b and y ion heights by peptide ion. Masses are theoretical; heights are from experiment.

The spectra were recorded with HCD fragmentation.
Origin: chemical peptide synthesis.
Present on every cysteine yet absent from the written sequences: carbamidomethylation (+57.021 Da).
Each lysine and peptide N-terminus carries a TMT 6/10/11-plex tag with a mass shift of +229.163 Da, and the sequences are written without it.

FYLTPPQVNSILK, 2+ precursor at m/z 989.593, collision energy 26
376.276:15 [y1] 377.239:12 [b1] 489.360:8 [y2] 540.302:14 [b2]
602.444:2 [y3] 612.879:29 [y9++] 653.386:31 [b3] 663.403:3 [y10++]
689.476:3 [y4] 754.434:100 [b4] 801.477:1 [y12++] 803.519:5 [y5]
902.587:4 [y6] 1030.646:3 [y7] 1076.598:3 [b7] 1127.699:7 [y8]
1175.666:3 [b8] 1224.751:100 [y9] 1325.799:22 [y10] 1438.883:8 [y11]
1489.825:3 [b11] 1601.946:5 [y12] 1602.909:9 [b12]

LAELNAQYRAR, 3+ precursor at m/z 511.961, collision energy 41
175.119:33 [y1] 201.632:1 [y3++] 246.156:13 [y2] 283.164:3 [y4++]
343.254:19 [b1] 347.193:2 [y5++] 382.712:7 [y6++] 402.257:2 [y3]
414.291:40 [b2] 439.733:3 [y7++] 496.275:17 [y8++] 543.334:100 [b3]
560.797:4 [y9++] 565.320:5 [y4] 596.315:17 [y10++] 644.864:5 [b9++]
656.418:30 [b4] 693.379:4 [y5] 764.416:5 [y6] 770.461:20 [b5]
841.498:7 [b6] 878.459:6 [y7] 969.557:3 [b7] 991.543:4 [y8]
1120.586:2 [y9] 1132.620:3 [b8] 1191.623:3 [y10]

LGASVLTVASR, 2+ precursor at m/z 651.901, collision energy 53
175.119:69 [y1] 262.151:13 [y2] 267.156:1 [y5++] 333.188:10 [y3]
343.254:28 [b1] 400.276:29 [b2] 432.257:8 [y4] 471.313:43 [b3]
533.304:5 [y5] 558.345:100 [b4] 646.388:3 [y6] 657.413:43 [b5]
745.457:2 [y7] 770.497:13 [b6] 832.489:2 [y8] 871.545:3 [b7]
960.547:3 [y10] 1128.683:2 [b10]

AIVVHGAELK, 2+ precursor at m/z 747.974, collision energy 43
301.207:92 [b1] 376.276:41 [y1] 403.758:3 [b6++] 414.291:100 [b2]
439.276:2 [b7++] 442.264:5 [y6++] 489.360:22 [y2] 513.360:97 [b3]
612.428:41 [b4] 618.402:10 [y3] 689.440:12 [y4] 746.461:38 [y5]
749.487:9 [b5] 806.509:5 [b6] 877.546:3 [b7] 883.520:23 [y6]
982.588:8 [y7] 1006.588:4 [b8] 1081.657:3 [y8]